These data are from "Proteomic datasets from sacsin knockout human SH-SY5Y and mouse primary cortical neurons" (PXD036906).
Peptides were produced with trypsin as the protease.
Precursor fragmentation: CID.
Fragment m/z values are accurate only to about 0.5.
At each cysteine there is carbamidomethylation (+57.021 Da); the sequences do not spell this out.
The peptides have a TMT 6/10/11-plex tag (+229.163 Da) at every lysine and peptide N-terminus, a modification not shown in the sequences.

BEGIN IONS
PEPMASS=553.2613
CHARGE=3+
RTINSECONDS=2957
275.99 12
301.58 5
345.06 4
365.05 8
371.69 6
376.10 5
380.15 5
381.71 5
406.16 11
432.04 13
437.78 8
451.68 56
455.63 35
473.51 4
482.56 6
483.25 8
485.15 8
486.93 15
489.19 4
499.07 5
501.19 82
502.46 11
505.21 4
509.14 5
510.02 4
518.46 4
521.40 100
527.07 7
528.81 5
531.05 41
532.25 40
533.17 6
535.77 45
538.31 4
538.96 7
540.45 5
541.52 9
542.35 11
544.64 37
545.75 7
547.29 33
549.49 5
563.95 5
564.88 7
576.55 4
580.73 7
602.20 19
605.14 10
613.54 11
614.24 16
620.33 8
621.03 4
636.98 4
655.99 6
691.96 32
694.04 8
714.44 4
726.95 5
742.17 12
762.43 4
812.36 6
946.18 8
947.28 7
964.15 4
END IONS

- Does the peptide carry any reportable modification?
  Negative.

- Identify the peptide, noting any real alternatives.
  CVICDSYVRPC, 99%

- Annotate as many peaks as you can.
  275.99  y(2)
432.04  y(3)
489.19  b(2)
528.81  y(8)++
531.05  y(4)
547.29  precursor-H2O+++
602.20  b(3)
605.14  b(8)-H2O++ or b(8)-NH3++
614.24  b(8)++
691.96  b(9)++